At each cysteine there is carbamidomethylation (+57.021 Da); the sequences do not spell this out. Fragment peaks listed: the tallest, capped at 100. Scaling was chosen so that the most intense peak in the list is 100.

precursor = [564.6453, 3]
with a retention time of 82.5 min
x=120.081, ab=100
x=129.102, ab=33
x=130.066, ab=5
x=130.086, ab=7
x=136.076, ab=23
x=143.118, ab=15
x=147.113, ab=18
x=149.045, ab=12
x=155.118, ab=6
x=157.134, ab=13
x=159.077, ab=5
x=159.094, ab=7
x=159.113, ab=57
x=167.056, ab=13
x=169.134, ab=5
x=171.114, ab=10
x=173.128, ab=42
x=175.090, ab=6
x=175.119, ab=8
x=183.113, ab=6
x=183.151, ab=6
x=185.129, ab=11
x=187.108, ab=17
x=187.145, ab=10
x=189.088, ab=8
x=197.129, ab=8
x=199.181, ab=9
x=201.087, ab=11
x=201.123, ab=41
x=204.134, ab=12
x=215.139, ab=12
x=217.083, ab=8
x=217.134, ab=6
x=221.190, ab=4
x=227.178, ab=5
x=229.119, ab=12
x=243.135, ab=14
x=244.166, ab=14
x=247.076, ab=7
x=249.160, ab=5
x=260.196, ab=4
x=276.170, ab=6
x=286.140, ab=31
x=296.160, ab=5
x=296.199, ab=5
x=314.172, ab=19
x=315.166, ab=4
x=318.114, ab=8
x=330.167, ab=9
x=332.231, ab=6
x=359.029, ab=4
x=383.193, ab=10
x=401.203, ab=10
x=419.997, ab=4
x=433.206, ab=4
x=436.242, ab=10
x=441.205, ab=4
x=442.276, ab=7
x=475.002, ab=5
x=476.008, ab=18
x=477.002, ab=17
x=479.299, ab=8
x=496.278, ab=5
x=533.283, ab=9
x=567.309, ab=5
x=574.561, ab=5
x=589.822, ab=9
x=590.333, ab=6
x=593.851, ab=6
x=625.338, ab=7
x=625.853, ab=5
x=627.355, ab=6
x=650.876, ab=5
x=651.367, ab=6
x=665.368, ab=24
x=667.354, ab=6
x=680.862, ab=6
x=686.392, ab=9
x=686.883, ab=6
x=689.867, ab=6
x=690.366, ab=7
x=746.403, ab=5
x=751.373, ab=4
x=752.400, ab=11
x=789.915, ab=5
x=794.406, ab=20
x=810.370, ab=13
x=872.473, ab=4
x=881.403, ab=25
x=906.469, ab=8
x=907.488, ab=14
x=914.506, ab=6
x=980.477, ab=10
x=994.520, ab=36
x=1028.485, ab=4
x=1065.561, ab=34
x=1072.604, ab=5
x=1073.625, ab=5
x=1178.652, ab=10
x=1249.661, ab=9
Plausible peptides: {"LSIEALASLEGEFKGK": 0.99}
Modifications: none; Chemical formula: C76H126N18O25; Mass error: -0.0 ppm; Share of listed intensity explained: 52%; Bonds covered: 14 of 15; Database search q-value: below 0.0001; Protein: creatine kinase (ckmb, A0A8C4FDU7); Residues: 161-176; Organism: Dicentrarchus labrax; Precursor neutral mass: 1690.914 Da
Peaks accounted for: 120.081 immonium F, 129.102 y1-H2O+, 130.086 y1-NH3+, 147.113 y1+, 157.134 AL-CO internal, 159.077 AS internal, 173.128 a2+, 183.113 b2-H2O+, 185.129 AL internal, 187.108 y2-NH3+, 201.087 EA internal, 201.123 b2+, 204.134 y2+, 215.139 IE-CO internal, 243.135 IE internal, 276.170 FK internal, 296.160 y5-NH3++, 296.199 b3-H2O+, 314.172 IEA internal, 330.167 SIE internal, 332.231 y3+, 401.203 SIEA internal, 479.299 y4+, 496.278 b5-H2O+, 533.283 y10++, 589.822 y11++, 590.333 y5-H2O+, 625.338 y12++, 665.368 y6+, 680.862 y13-H2O++, 689.867 y13++, 690.366 y13++ isotope, 746.403 y14++, 789.915 y15++, 794.406 y7+, 907.488 y8+, 994.520 y9+, 1065.561 y10+, 1178.652 y11+

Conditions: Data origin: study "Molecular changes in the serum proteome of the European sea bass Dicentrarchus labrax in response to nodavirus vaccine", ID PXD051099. Sample species: Dicentrarchus labrax. Experimental condition: material: blood serum. Protease: trypsin. Which instrument? Orbitrap Exploris 480.